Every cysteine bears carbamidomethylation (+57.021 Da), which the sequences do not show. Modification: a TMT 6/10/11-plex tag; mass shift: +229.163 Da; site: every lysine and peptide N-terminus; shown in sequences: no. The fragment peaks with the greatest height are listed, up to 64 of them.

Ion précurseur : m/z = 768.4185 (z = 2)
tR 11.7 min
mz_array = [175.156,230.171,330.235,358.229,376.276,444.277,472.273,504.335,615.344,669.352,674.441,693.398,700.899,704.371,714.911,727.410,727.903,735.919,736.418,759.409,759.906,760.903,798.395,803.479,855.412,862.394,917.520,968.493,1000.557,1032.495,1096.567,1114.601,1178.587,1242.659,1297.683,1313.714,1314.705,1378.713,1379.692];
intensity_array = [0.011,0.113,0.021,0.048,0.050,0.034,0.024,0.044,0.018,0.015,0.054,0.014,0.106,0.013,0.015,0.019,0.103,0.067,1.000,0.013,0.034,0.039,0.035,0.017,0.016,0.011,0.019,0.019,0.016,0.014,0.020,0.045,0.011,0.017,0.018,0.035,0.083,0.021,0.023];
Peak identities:
736.42: precursor-CH4SO++
230.17: cleaved tag
674.44: y4
376.28: y1
358.23: b1
1114.60: y8-CH4SO
504.34: y2
798.40: b5-CH4SO
444.28: a2
759.91: precursor-NH3++
472.27: b2
330.24: a1
917.52: y6
803.48: y5
1000.56: y7-CH4SO
855.41: b6-CH4SO
669.35: b4-CH4SO
1032.50: b7
759.41: precursor-H2O++
862.39: b5
Likeliest peptide: QNM[Oxidation]NEGIQK
Estimated confidence: secure
PTMs: oxidation on M3
Molecular formula: C58[13C]8H112N16[15N]2O21S
Matched intensity: 71%
Backbone bonds with an ion: 7 of 8
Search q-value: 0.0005
Protein match: Kinectin (KTN1, Q90631)
Protein positions: 251-259
Species: Gallus gallus
Residues the ladder does not order: G6-I7

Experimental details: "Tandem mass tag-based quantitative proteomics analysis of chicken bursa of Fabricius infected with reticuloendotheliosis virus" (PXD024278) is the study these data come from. The sample was obtained from Gallus gallus. Experimental condition: strain: specific-pathogen-free chicken; material: bursa of Fabricius; fraction: 8. Cleaved with trypsin. Instrument: Q Exactive Plus, HCD.